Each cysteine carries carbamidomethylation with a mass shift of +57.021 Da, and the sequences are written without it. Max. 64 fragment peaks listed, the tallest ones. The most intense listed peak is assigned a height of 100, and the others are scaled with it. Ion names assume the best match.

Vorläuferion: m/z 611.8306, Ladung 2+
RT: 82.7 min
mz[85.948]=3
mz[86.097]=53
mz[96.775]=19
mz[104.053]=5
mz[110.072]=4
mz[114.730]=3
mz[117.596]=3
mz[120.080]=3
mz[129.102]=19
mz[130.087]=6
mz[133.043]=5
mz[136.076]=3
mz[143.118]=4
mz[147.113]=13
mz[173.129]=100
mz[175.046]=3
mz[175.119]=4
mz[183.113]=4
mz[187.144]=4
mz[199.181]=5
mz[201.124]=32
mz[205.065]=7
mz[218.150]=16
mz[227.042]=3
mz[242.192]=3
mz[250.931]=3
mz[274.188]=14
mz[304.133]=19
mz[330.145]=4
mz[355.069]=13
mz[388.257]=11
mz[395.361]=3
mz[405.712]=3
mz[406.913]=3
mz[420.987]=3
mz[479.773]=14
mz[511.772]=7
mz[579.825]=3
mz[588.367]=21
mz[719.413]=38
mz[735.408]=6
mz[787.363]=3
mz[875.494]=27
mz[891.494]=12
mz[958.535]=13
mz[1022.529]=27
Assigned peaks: y1 147.113 | y2 218.150 | y4 388.257 | y6 588.367 | y7 719.413 | y9 875.494 | y10 1022.529 | y10^2 511.772 | b2 201.124 | y1-H2O 129.102 | y1-NH3 130.087 | y10-CH4SO 958.535 | y10-CH4SO^2 479.773 | b2-H2O 183.113 | b3-H2O 330.145 | a2 173.129 | M[Oxidation]G internal 205.065 | M[Oxidation]GV internal 304.133 | imm L/I 86.097 | imm M 104.053
ID: SIM[Oxidation]GVMSLGIAK
How sure: 75%
Other possibilities: SIMGVM[Oxidation]SLGIAK (prob. 25%)
Species: Bacillus subtilis
Neutral mass: 1221.647 Da

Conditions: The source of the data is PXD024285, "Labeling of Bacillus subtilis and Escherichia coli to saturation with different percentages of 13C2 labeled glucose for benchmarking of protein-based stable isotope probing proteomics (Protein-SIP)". Species in the dataset: Escherichia coli and Bacillus subtilis subsp. subtilis 6051-HGW. Conditions of this sample: strain: ATCC 6051; material: cells; medium: Bacillus minimal medium with glucose; treatment: glucose-2-13C labeling; dose: 0% 13C2 glucose (natural abundance). The peptides come from proteins digested with trypsin. Spectra from Q Exactive Plus, fragmentation method HCD.